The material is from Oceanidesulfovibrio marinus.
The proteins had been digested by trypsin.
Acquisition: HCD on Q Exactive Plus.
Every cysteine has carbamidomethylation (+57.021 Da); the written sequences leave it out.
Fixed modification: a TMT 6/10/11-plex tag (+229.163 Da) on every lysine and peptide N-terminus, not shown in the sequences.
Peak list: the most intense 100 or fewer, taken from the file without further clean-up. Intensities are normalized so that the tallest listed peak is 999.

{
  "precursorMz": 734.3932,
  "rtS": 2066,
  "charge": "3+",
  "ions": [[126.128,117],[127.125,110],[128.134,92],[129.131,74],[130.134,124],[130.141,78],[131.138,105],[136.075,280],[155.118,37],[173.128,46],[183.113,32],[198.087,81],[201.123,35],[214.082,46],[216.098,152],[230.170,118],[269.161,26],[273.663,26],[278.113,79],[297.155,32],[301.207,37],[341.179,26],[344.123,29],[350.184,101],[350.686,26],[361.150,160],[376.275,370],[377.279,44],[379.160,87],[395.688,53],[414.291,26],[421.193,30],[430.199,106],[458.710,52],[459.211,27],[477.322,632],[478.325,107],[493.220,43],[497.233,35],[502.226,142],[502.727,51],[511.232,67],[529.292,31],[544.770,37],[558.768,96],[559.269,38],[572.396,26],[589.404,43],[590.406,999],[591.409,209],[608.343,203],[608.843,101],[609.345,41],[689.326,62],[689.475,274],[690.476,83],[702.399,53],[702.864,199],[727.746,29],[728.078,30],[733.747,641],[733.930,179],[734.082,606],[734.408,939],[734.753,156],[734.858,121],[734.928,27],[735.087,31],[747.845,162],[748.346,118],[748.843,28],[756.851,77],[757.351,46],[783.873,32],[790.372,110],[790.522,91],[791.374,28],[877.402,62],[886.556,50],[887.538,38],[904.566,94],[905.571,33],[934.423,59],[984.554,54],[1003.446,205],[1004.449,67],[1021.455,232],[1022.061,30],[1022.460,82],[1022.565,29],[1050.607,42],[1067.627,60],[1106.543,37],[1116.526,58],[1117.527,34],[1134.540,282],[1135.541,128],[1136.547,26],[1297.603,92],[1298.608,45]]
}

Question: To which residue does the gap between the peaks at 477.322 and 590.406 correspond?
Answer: Gap 113.084: leucine or isoleucine (L/I), residue mass 113.084.

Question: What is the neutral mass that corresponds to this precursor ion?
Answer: The m/z less the proton mass (1.00728), all multiplied by 3, is 2200.158 Da.

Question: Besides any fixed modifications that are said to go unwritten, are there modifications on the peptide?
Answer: No reportable modification.

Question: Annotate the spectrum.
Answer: reporter at 126.13, reporter at 127.13, reporter at 128.13, reporter at 129.13, reporter at 130.13, reporter at 130.14, reporter at 131.14, imm. Y at 136.08, internal SI-CO at 173.13, internal SI-H2O at 183.11, internal NT-H2O at 198.09, internal SI at 201.12, internal NT at 216.10, whole tag at 230.17, internal YN at 278.11, b1 at 301.21, internal YNT-H2O at 361.15, y1 at 376.28, y1+i at 377.28, internal YNT at 379.16, y2 at 477.32, y2+i at 478.33, b3 at 529.29, y3-H2O at 572.40, y3 at 590.41, y3+i at 591.41, b4 at 689.33, y4 at 689.48, y4+i at 690.48, b5 at 790.37, y5 at 790.52, b5+i at 791.37, b6 at 877.40, y6-H2O at 886.56, y6-NH3 at 887.54, y6 at 904.57, y6+i at 905.57, b7 at 934.42, b8-H2O at 1003.45, b8-H2O+i at 1004.45, b8 at 1021.46, b8+i at 1022.46, y7-NH3 at 1050.61, y7 at 1067.63, a9 at 1106.54, b9-H2O at 1116.53, b9-H2O+i at 1117.53, b9 at 1134.54, b9+i at 1135.54, b9+2i at 1136.55, b10 at 1297.60, b10+i at 1298.61

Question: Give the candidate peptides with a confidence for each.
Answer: ANNCTSGSIYNTVITK [99%]